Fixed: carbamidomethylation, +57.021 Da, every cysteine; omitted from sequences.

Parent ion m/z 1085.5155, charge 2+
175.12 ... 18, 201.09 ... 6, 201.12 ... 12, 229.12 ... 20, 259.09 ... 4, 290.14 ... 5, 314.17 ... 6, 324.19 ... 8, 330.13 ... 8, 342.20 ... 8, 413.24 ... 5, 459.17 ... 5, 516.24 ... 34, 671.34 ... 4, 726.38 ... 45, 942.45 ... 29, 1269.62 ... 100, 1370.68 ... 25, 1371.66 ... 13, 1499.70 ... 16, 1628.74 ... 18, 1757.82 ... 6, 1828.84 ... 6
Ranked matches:
1. EVIAEEETPMVSEPLPEN(deam)R (0.99)
Elemental formula: C92H148N22O36S; Monoisotopic mass: 2169.0147 Da; Mass error: +0.8 ppm; Explained intensity: 94%; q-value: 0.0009; Neutral mass: 2169.016 Da
Marked peaks:
mz,ion
175.12,y1
201.09,int. AE
201.12,a2
229.12,b2
259.09,int. EE
290.14,y2
314.17,int. IAE
324.19,b3-H2O
330.13,int. AEE
342.20,b3
413.24,b4
459.17,int. AEEE
516.24,y4
726.38,y6
942.45,y8
1269.62,y11
1370.68,y12
1499.70,y13
1628.74,y14
1828.84,y16

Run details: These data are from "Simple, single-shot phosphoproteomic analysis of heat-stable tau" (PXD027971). The study covers Macaca mulatta and Rattus norvegicus. Sample conditions: material: dorsolateral prefrontal cortex; time: 28.6 years of age; age group: aged; extract: heat-stable fraction, total lysate (unenriched). The enzyme used for digestion was trypsin. Acquisition instrument: Q Exactive.